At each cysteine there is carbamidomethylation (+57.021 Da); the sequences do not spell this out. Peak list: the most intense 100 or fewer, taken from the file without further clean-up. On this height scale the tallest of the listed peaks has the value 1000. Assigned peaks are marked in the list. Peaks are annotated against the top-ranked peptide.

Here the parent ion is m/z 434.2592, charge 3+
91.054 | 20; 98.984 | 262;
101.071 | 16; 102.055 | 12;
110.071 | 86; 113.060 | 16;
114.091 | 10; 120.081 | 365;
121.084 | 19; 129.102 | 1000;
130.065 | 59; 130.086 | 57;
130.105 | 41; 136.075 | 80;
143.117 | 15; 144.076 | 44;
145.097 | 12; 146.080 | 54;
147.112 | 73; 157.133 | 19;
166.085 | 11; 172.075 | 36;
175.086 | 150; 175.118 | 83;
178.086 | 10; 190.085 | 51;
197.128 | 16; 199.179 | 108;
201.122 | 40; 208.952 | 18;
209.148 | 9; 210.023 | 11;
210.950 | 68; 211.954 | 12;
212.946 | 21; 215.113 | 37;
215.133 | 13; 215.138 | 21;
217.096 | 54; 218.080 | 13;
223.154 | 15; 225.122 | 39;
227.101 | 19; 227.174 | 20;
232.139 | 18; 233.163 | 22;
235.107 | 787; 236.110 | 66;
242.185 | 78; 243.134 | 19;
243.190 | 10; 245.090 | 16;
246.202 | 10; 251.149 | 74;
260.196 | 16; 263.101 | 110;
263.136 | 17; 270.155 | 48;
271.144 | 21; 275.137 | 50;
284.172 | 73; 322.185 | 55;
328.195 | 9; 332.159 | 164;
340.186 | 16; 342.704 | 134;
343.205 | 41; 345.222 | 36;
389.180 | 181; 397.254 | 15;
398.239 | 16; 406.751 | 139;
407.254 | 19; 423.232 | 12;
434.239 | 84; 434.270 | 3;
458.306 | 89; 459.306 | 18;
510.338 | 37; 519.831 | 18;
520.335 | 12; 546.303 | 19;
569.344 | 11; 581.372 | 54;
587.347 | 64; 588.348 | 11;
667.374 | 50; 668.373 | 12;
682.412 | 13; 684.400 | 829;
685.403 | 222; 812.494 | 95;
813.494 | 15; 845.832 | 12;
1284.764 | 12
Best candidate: no confident match
Precursor neutral mass: 1299.756 Da

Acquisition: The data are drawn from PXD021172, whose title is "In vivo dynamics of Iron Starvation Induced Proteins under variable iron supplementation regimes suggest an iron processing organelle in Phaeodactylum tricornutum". Taxon: Phaeodactylum tricornutum. Experimental condition: material: cells. The protease used was trypsin. The data come from Q Exactive Plus.